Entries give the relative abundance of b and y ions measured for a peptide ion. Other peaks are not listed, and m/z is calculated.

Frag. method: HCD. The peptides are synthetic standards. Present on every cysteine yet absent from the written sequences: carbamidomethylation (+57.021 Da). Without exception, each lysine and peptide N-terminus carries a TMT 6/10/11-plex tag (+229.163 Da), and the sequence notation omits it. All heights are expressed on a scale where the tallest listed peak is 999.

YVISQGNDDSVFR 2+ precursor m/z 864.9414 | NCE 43
175.119 = 480 y1
322.187 = 110 y2
393.234 = 999 b1
421.256 = 60 y3
492.302 = 599 b2
508.288 = 619 y4
605.386 = 230 b3
623.315 = 240 y5
692.418 = 90 b4
738.342 = 20 y6
820.477 = 30 b5
852.385 = 10 y7
877.498 = 20 b6
909.406 = 30 y8
1106.568 = 10 b8
1124.497 = 40 y10
1221.595 = 20 b9
1237.581 = 20 y11
1336.649 = 20 y12

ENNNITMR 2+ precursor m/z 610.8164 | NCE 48
175.119 = 999 y1
306.159 = 140 y2
359.213 = 300 b1
407.207 = 90 y3
473.256 = 360 b2
520.291 = 70 y4
587.299 = 619 b3
634.334 = 40 y5
701.342 = 709 b4
748.377 = 40 y6
814.426 = 60 b5
862.420 = 90 y7
1046.514 = 40 b7

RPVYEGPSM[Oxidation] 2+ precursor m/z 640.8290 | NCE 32
166.053 = 360 y1
253.085 = 130 y2
350.138 = 360 y3
373.232 = 120 b4²⁺
386.271 = 360 b1
407.159 = 390 y4
437.753 = 879 b5²⁺
466.264 = 440 b6²⁺
514.790 = 709 b7²⁺
536.202 = 50 y5
558.306 = 999 b8²⁺
582.393 = 120 b3
699.265 = 50 y6
745.456 = 160 b4
874.498 = 410 b5
895.387 = 60 y8
931.520 = 470 b6
1115.605 = 150 b8

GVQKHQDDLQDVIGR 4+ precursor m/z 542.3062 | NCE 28
175.119 = 20 y1
232.140 = 70 y2
336.883 = 60 b5³⁺
344.193 = 30 y6²⁺
345.224 = 150 y3
379.570 = 160 b6³⁺
417.912 = 310 b7³⁺
436.292 = 120 b4²⁺
444.293 = 130 y4
456.254 = 999 b8³⁺
493.949 = 350 b9³⁺
504.821 = 280 b5²⁺
536.635 = 270 b10³⁺
559.320 = 230 y5
568.851 = 20 b6²⁺
574.977 = 270 b11³⁺
579.791 = 20 y10²⁺
608.000 = 40 b12³⁺
626.364 = 10 b7²⁺
683.878 = 70 b8²⁺
687.378 = 100 y6
740.420 = 60 b9²⁺
800.462 = 30 y7
861.962 = 20 b11²⁺
915.489 = 30 y8
1030.516 = 30 y9

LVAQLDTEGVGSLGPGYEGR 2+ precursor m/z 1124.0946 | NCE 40
175.119 = 130 y1
232.140 = 300 y2
343.254 = 999 b1
361.183 = 40 y3
442.323 = 629 b2
513.360 = 420 b3
524.246 = 30 y4
581.268 = 30 y5
641.418 = 380 b4
678.321 = 170 y6
735.342 = 220 y7
754.502 = 120 b5
848.426 = 100 y8
869.529 = 300 b6
935.458 = 70 y9
970.577 = 50 b7
992.480 = 160 y10
1091.548 = 50 y11
1099.620 = 70 b8
1148.569 = 340 y12
1156.641 = 120 b9
1255.710 = 40 b10
1277.612 = 80 y13
1312.731 = 30 b11
1378.660 = 490 y14
1399.763 = 20 b12
1493.687 = 110 y15
1606.771 = 110 y16
1734.829 = 40 y17
1805.866 = 140 y18
1904.935 = 70 y19

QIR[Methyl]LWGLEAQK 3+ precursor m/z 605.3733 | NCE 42
321.218 = 200 b3²⁺
358.229 = 609 b1
376.276 = 999 y1
377.760 = 40 b4²⁺
470.800 = 50 b5²⁺
471.313 = 340 b2
499.311 = 150 b6²⁺
504.334 = 440 y2
555.853 = 110 b7²⁺
575.371 = 809 y3
620.374 = 450 b8²⁺
641.430 = 40 b3
655.893 = 120 b9²⁺
704.414 = 350 y4
719.922 = 110 b10²⁺
728.945 = 110 y10²⁺
817.498 = 150 y5
874.520 = 300 y6
997.614 = 50 b6
1060.599 = 120 y7
1173.683 = 70 y8
1239.741 = 170 b8
1310.778 = 70 b9

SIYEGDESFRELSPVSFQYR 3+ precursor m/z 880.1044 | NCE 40
175.119 = 939 y1
317.202 = 999 b1
338.182 = 190 y2
430.286 = 589 b2
466.241 = 130 y3
593.350 = 460 b3
613.309 = 140 y4
700.341 = 270 y5
707.346 = 80 b10²⁺
722.392 = 380 b4
771.867 = 70 b11²⁺
779.414 = 180 b5
799.410 = 160 y6
808.415 = 180 y13²⁺
828.409 = 90 b12²⁺
871.925 = 320 b13²⁺
872.936 = 450 y14²⁺
894.441 = 799 b6
896.462 = 759 y7
958.961 = 140 y16²⁺
969.986 = 90 b15²⁺
983.495 = 619 y8
1013.502 = 60 b16²⁺
1023.483 = 330 b7
1096.579 = 340 y9
1110.515 = 270 b8
1225.621 = 340 y10
1232.597 = 60 b19²⁺
1257.584 = 90 b9

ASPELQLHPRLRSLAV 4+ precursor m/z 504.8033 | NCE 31
118.086 = 20 y1
301.207 = 40 b1
350.217 = 10 y9³⁺
388.239 = 609 b2
389.239 = 100 y4
430.598 = 10 y11³⁺
456.293 = 140 y8²⁺
468.293 = 60 y12³⁺
524.822 = 200 y9²⁺
543.658 = 40 y14³⁺
581.364 = 609 y10²⁺
614.335 = 699 b4
633.709 = 30 b15³⁺
645.394 = 999 y11²⁺
701.936 = 629 y12²⁺
727.419 = 100 b5
766.457 = 90 y13²⁺
855.477 = 30 b6
968.561 = 10 b7